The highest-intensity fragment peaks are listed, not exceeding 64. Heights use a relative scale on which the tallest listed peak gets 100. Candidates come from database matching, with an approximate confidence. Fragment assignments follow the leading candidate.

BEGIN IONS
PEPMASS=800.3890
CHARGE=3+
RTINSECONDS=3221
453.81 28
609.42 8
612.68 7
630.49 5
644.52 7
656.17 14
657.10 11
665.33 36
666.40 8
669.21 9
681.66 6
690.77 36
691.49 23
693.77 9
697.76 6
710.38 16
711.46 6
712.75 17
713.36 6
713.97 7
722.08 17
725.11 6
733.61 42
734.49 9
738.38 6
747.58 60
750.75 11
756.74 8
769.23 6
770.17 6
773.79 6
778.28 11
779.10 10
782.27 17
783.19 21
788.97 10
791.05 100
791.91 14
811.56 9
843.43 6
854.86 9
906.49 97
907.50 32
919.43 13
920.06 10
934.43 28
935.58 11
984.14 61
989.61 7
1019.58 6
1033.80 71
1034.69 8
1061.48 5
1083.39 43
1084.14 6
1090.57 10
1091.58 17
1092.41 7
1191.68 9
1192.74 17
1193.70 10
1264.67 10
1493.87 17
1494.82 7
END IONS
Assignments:
  710.38 y5+
  906.49 y7+
  453.81 y7++
  1019.58 y8+
  733.61 y12++
  811.56 y13++
  854.86 y14++
  919.43 y15++
  984.14 y16++
  1033.80 y17++
  1083.39 y18++
  691.49 b6+
  778.28 b7+
  934.43 b8+
  609.42 b11++
  690.77 b12++
  1493.87 b13+
  747.58 b13++
  738.38 b13-H2O++
  711.46 y5+ isotope
  907.50 y7+ isotope
  935.58 b8+ isotope
  1494.82 b13+ isotope
Top candidate: YAVVEESRPGEYLPVYENER, 99%
Modified residues: none
Elemental formula: C107H159N27O36
Mass error: +0.4 ppm
Explained intensity: 56%
Organism: Butyrivibrio fibrisolvens
Observed mass: 2398.145 Da
Residues whose order the peaks leave open: Y1-A2, P9-E11, P14-V15, Y16-R20

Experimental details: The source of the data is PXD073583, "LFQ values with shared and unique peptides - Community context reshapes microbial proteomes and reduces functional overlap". The sample: medium: YCFA medium. Enzymatic digestion was performed using trypsin. Fragmentation: CID. MS2 resolution: low (0.5 m/z tolerance).